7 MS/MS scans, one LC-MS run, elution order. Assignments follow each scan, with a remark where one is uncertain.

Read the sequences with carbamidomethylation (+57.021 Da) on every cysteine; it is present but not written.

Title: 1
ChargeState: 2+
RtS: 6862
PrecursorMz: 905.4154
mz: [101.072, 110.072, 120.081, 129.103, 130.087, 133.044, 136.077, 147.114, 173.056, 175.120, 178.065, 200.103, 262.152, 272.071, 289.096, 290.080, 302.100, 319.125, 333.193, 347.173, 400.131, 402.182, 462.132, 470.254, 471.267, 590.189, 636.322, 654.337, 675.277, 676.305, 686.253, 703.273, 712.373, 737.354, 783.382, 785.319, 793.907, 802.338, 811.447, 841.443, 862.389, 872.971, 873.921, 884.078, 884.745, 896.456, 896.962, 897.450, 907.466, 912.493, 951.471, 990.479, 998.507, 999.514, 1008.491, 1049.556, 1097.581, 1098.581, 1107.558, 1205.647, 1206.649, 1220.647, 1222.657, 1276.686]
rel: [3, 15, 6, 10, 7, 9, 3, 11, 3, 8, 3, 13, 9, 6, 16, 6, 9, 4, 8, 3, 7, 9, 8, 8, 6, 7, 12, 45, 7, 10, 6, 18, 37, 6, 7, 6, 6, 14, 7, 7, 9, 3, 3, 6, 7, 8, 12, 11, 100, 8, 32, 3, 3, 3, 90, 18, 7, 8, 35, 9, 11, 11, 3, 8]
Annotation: y1 +K 147.114 | y2 +W 333.193 | y3 +H 470.254 | y5 +PS 654.337 | y6 +Q[Deamidated] 783.382 | y8 +PA 951.471 | y9 +G 1008.491 | y10 +V 1107.558 | y11 +L 1220.647 | b2 +GD 173.056 | b3 +E 302.100 | b4 +C 462.132 | b5 +Q 590.189 | b6 +L 703.273 | b7 +V 802.338 | y1-H2O 129.103 | y1-NH3 130.087 | y5-H2O 636.322 | y9-H2O 990.479 | b6-NH3 686.253 | b7-NH3 785.319 | a6 675.277 | int EC-H2O 272.071 | int CQ 289.096 | int EC 290.080 | int CQL 402.182 | Imm-Q 101.072 | Imm-H 110.072 | Imm-C(cam) 133.044
Best candidate: GDECQLVGPAQ[Deamidated]PSHWK, probability 99%
Modifications: deamidation on Q11; Error: +0.6 ppm; Share of listed intensity explained: 53%; Backbone bonds with an ion: 12 of 15; Protein's organism: Homo sapiens; Order not shown by the fragments: G1-D2, P9-A10, P12-S13

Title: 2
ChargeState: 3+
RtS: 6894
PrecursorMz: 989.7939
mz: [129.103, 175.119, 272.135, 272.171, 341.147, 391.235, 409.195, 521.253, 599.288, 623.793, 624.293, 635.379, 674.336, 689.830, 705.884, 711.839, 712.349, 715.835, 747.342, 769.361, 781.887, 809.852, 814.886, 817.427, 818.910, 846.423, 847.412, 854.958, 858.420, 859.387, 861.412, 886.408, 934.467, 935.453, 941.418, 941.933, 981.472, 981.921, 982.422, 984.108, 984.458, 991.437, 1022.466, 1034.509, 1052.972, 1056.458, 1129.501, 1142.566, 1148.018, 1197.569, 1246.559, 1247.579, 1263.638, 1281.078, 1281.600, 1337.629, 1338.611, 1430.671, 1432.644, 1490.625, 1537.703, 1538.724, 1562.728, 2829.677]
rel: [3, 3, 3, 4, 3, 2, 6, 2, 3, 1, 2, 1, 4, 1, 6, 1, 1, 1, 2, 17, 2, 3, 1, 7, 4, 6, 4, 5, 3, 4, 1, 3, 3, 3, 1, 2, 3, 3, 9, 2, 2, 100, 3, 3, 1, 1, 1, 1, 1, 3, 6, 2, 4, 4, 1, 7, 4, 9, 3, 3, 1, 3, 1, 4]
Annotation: y3 +PFK 391.235 | y7 846.423 | y9 +TS 1034.509 | y11 +PD 1246.559 | y11²⁺ 623.793 | y13 +PS 1430.671 | y13²⁺ 715.835 | b2 +DR 272.135 | b3 +H 409.195 | b6 +PPA 674.336 | b8 +PS 858.420 | b11 +PQN 1197.569 | b11²⁺ 599.288 | b13²⁺ +PQ 711.839 | b14 +D 1537.703 | b14²⁺ 769.361 | b16²⁺ +PS 861.412 | y1-H2O 129.103 | b20-NH3²⁺ 1052.972 | p-NH3³⁺ 984.108 | int PQD 341.147
Best candidate: DRHPPAPSPQNPQDPSPDTSPPTCPFK, probability 90%
Modifications: only the fixed ones; Error: -0.6 ppm; Share of listed intensity explained: 26%; Backbone bonds with an ion: 11 of 26; Protein's organism: Homo sapiens; Order not shown by the fragments: D1-R2, P4-A6, P7-S8, P9-N11, P12-Q13, P15-S16, P17-D18, T19-S20, P21-C24, P25-K27

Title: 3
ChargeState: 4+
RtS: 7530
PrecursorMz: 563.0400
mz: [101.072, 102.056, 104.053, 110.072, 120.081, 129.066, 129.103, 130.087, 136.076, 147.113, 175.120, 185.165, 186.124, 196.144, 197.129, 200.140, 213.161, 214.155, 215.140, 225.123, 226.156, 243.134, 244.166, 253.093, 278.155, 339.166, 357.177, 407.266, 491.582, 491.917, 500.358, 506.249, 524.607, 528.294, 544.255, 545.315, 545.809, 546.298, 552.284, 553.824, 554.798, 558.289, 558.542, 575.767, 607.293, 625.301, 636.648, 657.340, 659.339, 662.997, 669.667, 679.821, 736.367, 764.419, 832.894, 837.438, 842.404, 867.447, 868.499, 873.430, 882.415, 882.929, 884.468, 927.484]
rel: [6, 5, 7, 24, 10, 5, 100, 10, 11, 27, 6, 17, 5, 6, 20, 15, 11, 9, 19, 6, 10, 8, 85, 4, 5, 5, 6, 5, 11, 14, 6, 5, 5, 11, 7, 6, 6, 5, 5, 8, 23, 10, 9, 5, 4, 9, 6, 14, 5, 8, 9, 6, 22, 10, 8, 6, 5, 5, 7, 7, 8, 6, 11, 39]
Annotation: y1 +K 147.113 | y2 +P 244.166 | y5 +AQD 558.289 | y6 +T 659.339 | y8 +DV 873.430 | y17³⁺ 636.648 | y18³⁺ +V 669.667 | y1-H2O 129.103 | y1-NH3 130.087 | y2-H2O 226.156 | b2-NH3 225.123 | a1 101.072 | a2 214.155 | Imm-E 102.056 | Imm-M 104.053 | Imm-H 110.072
Best candidate: QLVARPDVVEMHDVTAQDPK isolated at M+1, probability 65%; or Q[Deamidated]LVARPDVVEMHDVTAQDPK, probability 25%
Deamidation and a 13C precursor both add about 1 Da.
Protein's organism: Homo sapiens

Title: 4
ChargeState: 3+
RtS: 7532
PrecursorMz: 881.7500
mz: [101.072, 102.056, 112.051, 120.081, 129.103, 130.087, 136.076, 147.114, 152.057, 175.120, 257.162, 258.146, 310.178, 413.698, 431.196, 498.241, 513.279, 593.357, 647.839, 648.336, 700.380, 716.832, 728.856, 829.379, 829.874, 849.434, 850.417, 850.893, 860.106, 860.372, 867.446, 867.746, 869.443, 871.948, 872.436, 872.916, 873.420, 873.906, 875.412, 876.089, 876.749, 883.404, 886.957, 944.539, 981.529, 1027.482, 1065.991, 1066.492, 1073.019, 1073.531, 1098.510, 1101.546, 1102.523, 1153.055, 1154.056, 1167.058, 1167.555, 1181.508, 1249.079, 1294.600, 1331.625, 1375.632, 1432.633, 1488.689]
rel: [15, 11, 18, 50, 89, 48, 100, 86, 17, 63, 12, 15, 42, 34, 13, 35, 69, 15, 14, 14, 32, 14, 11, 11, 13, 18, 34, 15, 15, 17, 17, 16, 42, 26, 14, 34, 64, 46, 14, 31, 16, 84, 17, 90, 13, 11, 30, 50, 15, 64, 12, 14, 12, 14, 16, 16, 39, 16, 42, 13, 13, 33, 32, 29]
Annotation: y1 +K 147.114 | y2 +Y 310.178 | y4 +GM 498.241 | y7²⁺ +RGD 413.698 | y11 1331.625 | y12 +T 1432.633 | y12²⁺ 716.832 | y19²⁺ 1065.991 | b5 513.279 | b10 981.529 | b20²⁺ 1073.531 | b22²⁺ +GM 1167.555 | b23²⁺ +Y 1249.079 | y1-H2O 129.103 | y1-NH3 130.087 | b9-H2O 850.417 | b13-H2O²⁺ 647.839 | p-NH3³⁺ 876.089 | Imm-Q 101.072 | Imm-E 102.056 | Imm-Y 136.076 | b13-H2O²⁺ isotope 648.336 | y19²⁺ isotope 1066.492
Best candidate: ARVAN[Deamidated]PSGNLTETYVQDRGDGMYK, probability 85%
Modifications: deamidation on N5; Error: -4.3 ppm; Share of listed intensity explained: 47%; Backbone bonds with an ion: 8 of 23; Protein's organism: Homo sapiens; Order not shown by the fragments: A1-N5, P6-L10, T11-E12, Y14-D17, R18-D20, G21-M22

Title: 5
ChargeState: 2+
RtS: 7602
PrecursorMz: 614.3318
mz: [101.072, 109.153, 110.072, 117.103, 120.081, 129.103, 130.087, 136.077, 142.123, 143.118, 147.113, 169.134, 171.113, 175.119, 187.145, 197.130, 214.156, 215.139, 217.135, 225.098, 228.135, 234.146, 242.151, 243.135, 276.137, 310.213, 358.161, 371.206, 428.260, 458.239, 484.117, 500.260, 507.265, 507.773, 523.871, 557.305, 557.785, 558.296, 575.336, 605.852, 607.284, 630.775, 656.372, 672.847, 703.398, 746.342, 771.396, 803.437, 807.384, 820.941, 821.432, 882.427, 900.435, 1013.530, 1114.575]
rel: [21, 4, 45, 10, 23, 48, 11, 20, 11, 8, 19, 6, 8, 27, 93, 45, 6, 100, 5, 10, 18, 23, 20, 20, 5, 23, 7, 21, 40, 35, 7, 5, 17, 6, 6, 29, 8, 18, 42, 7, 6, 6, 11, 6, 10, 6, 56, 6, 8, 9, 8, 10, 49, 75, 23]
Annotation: y1 +K 147.113 | y2 +S 234.146 | y3 +H 371.206 | y4 +S 458.239 | y5 +V 557.305 | y6 +V 656.372 | y7 +D 771.396 | y8 +Q[Deamidated] 900.435 | y9 +L 1013.530 | y9²⁺ 507.265 | y10 +T 1114.575 | y10²⁺ 557.785 | b2 +IT 215.139 | y1-H2O 129.103 | y1-NH3 130.087 | y8-H2O 882.427 | b2-H2O 197.130 | b3-H2O 310.213 | a2 187.145 | int SH 225.098 | int LQ[Deamidated] 243.135 | int LQ[Deamidated]D 358.161 | Imm-H 110.072
Best candidate: ITLQ[Deamidated]DVVSHSK, probability 99%
Modifications: deamidation on Q4; Error: -1.3 ppm; Share of listed intensity explained: 67%; Backbone bonds with an ion: 10 of 10; Protein's organism: Homo sapiens; Order not shown by the fragments: none

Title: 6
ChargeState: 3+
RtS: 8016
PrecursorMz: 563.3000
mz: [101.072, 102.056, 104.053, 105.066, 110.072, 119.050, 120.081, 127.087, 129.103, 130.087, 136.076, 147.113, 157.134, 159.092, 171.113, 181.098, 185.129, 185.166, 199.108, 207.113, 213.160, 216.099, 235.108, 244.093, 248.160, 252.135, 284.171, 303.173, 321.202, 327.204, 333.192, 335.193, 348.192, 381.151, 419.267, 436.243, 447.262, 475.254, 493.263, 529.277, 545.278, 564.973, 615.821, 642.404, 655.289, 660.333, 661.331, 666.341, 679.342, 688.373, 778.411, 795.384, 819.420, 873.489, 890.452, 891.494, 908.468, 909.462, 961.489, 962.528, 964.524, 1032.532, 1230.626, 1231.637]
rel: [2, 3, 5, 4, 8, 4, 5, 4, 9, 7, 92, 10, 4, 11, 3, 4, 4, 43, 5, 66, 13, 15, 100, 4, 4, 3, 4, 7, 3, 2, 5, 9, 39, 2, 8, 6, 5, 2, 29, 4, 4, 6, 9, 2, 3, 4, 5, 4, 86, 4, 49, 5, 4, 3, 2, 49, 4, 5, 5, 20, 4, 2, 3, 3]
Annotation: y1 +K 147.113 | y2 +T 248.160 | y3 +S 335.193 | y4 +T 436.243 | y5 +G 493.263 | y6 +W 679.342 | y7 +V 778.411 | y8 +L 891.494 | y9 +A 962.528 | y1-H2O 129.103 | y1-NH3 130.087 | y3-H2O²⁺ 159.092 | y5-H2O 475.254 | y6-H2O 661.331 | y8-H2O 873.489 | b5-NH3 545.278 | int AL-CO 157.134 | int AL 185.129 | int LV-CO 185.166 | int YA-CO 207.113 | int LV 213.160 | int SQ 216.099 | int YA 235.108 | int YAL 348.192 | int YALV 447.262 | Imm-Q 101.072 | Imm-F 120.081 | Imm-Y 136.076
Best candidate: ASQFKYALVWGTSTK isolated at M+1, probability 90%
Modifications: none; Share of listed intensity explained: 82%; Backbone bonds with an ion: 9 of 14; Protein's organism: Homo sapiens; Order not shown by the fragments: A1-Y6

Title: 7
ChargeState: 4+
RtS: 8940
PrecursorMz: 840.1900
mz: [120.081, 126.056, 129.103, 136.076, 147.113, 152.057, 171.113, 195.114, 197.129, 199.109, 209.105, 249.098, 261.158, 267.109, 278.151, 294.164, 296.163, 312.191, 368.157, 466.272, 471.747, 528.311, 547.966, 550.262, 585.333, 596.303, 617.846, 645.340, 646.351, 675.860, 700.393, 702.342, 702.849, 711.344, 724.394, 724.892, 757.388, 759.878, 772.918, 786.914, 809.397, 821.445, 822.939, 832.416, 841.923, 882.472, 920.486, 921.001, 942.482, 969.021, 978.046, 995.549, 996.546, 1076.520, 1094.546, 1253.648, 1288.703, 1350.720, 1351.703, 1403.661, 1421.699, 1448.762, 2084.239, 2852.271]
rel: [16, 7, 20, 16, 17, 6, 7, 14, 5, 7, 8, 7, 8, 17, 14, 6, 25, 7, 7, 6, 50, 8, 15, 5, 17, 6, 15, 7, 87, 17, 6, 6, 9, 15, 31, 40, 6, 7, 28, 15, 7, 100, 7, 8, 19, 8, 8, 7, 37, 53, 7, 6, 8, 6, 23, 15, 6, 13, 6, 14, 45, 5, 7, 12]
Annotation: y1 +K 147.113 | y8 942.482 | y8²⁺ 471.747 | y12 1350.720 | y12²⁺ 675.860 | y13²⁺ +P 724.394 | y14²⁺ +P 772.918 | y15²⁺ +P 821.445 | y15³⁺ 547.966 | y17²⁺ +PT 920.486 | y18²⁺ +P 969.021 | y18³⁺ 646.351 | b2 +EH 267.109 | b3 +T 368.157 | b10 1094.546 | b11²⁺ +P 596.303 | b13 +TE 1421.699 | b13²⁺ 711.344 | b14²⁺ +P 759.878 | y1-H2O 129.103 | b2-H2O 249.098 | b5-H2O 550.262 | b13-H2O²⁺ 702.342 | int PT-CO 171.113 | int PP 195.114 | int PT 199.109 | int PPT-H2O 278.151 | int PPT 296.163 | int PTI 312.191 | b13-H2O²⁺ isotope 702.849 | y13²⁺ isotope 724.892
Best candidate: EHTTVKPTEAPTEPPTPPPPPTIPPARDVCK, probability 90%
Modifications: only the fixed ones; Error: +7.0 ppm; Share of listed intensity explained: 71%; Backbone bonds with an ion: 12 of 30; Protein's organism: Homo sapiens; Order not shown by the fragments: E1-H2, T4-A10, T12-E13, P15-T16, P20-I23, P24-C30

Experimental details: The specimen is from Homo sapiens. Sample details: material: cells; extract: HLA class I bound peptides (immunoprecipitation); fraction: SCX fraction 2. MS2 fragmentation method: HCD.